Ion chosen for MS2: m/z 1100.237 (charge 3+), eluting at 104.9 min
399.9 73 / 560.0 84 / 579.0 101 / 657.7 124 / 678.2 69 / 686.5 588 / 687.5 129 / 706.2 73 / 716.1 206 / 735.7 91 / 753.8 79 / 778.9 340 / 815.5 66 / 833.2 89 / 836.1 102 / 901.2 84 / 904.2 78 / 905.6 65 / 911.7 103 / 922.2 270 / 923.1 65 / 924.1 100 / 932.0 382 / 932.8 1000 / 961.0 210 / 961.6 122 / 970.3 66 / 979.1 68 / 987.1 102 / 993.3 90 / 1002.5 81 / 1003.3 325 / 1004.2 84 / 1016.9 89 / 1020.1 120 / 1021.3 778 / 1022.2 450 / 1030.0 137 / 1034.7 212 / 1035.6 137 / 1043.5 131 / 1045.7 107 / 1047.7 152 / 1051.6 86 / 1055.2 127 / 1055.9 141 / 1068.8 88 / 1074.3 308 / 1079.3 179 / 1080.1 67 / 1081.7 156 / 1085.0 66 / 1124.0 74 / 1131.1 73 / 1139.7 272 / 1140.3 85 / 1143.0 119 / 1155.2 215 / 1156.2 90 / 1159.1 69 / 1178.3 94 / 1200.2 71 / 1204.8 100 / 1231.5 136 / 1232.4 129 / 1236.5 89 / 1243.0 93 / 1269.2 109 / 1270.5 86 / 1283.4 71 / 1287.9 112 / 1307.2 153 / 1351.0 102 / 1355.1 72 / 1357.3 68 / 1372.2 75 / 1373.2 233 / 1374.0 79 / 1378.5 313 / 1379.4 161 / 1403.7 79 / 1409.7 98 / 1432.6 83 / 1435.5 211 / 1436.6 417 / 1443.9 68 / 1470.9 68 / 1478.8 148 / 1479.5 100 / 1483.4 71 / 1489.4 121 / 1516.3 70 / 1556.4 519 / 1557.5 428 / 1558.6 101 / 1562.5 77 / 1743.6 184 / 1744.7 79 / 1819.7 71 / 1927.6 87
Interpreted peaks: y4 (579.0) | y5 (716.1) | y8 (1079.3) | y9 (1178.3) | y11(2+) (686.5) | y13 (1556.4) | y13(2+) (778.9) | y16(2+) (932.8) | y17(2+) (961.0) | y18(2+) (1034.7) | y20(2+) (1139.7) | y26(2+) (1478.8) | b4 (706.2) | b6 (922.2) | b7 (1021.3) | b9 (1231.5) | b10 (1378.5) | b11 (1435.5) | b25(2+) (1489.4) | b26(2+) (1562.5) | b6-18 (904.2) | a4 (678.2) | a7 (993.3) | b7-18 or b17-18(2+) (1003.3) | b6 isotope (923.1) | b7 isotope (1022.2) | b10 isotope (1379.4) | y13 isotope (1557.5)
Best candidate: [+229.1629]-IFSEESVPLFGPPLPSPPVFTDHQEFR - almost certain, 99%
Explained intensity: 49%
Bond coverage: 15 of 26
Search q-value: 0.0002
From protein: GTPase-activating Rap/Ran-GAP domain-like protein 3 (Garnl3, Q3V0G7)
Species: Mus musculus

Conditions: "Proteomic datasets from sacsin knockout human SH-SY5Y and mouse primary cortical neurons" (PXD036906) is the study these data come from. Organism of origin: Mus musculus. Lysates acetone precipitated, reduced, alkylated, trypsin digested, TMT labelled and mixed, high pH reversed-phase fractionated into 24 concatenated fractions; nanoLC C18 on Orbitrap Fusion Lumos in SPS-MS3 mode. The enzyme used for digestion was trypsin. Precursor fragmentation: CID. Expect fragment mass errors of up to 0.5 m/z.